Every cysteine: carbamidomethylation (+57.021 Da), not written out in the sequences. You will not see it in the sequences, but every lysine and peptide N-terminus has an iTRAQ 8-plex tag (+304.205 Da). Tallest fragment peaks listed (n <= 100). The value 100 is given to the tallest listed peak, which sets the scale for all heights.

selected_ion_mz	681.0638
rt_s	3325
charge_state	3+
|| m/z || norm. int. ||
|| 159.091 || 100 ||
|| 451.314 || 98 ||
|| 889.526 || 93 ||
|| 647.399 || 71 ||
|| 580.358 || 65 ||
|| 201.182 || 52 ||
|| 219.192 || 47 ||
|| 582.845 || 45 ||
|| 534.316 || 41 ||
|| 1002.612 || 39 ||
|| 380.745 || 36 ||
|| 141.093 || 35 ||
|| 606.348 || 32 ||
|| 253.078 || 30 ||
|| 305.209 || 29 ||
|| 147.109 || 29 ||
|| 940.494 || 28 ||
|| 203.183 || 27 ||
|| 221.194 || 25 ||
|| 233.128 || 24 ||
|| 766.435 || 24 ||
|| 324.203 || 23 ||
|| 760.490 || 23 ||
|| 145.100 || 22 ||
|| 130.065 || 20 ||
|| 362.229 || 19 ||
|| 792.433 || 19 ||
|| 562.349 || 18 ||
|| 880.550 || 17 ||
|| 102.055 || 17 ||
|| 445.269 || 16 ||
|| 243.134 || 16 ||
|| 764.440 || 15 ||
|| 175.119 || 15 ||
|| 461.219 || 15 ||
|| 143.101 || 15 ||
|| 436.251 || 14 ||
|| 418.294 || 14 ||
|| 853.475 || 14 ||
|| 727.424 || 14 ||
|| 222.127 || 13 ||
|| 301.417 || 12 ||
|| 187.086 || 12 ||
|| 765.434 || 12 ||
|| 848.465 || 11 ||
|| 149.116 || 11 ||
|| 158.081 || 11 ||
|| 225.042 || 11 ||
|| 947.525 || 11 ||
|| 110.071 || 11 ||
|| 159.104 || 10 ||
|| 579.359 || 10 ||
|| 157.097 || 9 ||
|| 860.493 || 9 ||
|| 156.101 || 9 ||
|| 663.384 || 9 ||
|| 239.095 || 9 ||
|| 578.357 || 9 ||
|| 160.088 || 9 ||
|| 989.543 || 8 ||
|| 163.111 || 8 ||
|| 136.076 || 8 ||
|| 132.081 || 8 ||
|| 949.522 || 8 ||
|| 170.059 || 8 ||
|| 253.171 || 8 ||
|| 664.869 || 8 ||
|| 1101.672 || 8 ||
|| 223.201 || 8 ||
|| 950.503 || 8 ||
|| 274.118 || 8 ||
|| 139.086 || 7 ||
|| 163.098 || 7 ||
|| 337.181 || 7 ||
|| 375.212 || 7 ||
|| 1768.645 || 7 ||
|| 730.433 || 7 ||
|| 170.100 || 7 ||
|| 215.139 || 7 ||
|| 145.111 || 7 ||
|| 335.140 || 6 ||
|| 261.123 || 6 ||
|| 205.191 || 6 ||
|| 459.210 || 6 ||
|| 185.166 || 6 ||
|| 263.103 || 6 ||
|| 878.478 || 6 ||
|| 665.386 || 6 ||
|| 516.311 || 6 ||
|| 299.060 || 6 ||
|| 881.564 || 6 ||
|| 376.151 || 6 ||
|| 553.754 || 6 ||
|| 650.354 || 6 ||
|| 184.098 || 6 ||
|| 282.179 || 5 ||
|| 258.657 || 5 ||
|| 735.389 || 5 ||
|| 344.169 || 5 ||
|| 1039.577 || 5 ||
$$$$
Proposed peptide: TQIIELVSSWEK
Confidence: 99%
Modifications: only the fixed ones
Elemental formula: C79[13C]14H153N21[15N]2O27
Intensity explained: 39%
Cleavages seen: 10 of 11
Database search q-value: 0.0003
Protein's organism: Penaeus vannamei
Observed mass: 2040.170 Da
Order not fixed by the main ion series: T1-Q2
Fragment annotation: 102.055 = immonium E | 159.091 = immonium W | 305.209 = intact tag | 375.212 = y3-NH3(2+) | 451.314 = y1 | 516.311 = b2-H2O | 534.316 = b2 | 562.349 = y2-H2O | 580.358 = y2 | 647.399 = b3 | 760.490 = b4 | 766.435 = y3 | 853.475 = y4 | 889.526 = b5 | 940.494 = y5 | 1002.612 = b6 | 1039.577 = y6 | 1101.672 = b7

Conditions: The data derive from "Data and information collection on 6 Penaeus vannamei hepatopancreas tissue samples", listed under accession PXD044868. The sample was prepared from Penaeus vannamei. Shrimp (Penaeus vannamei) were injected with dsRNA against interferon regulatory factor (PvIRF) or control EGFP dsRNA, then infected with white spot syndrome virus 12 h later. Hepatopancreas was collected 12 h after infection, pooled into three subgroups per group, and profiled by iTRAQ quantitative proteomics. Sample conditions: material: hepatopancreas; treatment: white spot syndrome virus infection; time: 12 h post infection. The protease here was trypsin. Recorded on Q Exactive HF.